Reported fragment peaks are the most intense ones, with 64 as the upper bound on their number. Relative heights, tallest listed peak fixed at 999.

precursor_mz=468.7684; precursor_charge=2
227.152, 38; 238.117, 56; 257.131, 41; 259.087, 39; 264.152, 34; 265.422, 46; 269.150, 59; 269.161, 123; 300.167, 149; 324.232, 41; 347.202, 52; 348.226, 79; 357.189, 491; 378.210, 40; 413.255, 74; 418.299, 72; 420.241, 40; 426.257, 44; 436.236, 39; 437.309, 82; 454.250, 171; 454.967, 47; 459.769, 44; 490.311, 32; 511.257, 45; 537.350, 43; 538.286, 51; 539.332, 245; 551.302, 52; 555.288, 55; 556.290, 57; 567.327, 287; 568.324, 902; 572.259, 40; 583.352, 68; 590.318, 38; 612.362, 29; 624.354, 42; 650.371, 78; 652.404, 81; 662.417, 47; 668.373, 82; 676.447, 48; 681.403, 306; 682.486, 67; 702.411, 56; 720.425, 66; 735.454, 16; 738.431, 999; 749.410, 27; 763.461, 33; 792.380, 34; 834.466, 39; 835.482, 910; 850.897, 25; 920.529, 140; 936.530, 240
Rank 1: TPGIWLLH
Est. probability: 99%
Lower-ranked matches: n/a
Monoisotopic mass: 935.5229 Da | Mass error: -0.7 ppm | Precursor neutral mass: 935.522 Da | Residues the ladder does not order: L7-H8
What each peak is:
269.161,y2
568.324,y4
681.403,y5
738.431,y6
835.482,y7
555.288,b5
668.373,b6
238.117,b3-H2O
650.371,b6-H2O
763.461,b7-H2O
459.769,prec-H2O^2+
936.530,prec
357.189,internal-GIW
413.255,internal-IWL
567.327,internal-PGIWL

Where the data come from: Sample species: Homo sapiens. Protein digestion was performed with trypsin. Acquisition instrument: timsTOF Pro. Fragment m/z values are singly charged equivalents where a charge could be assigned, and as recorded otherwise.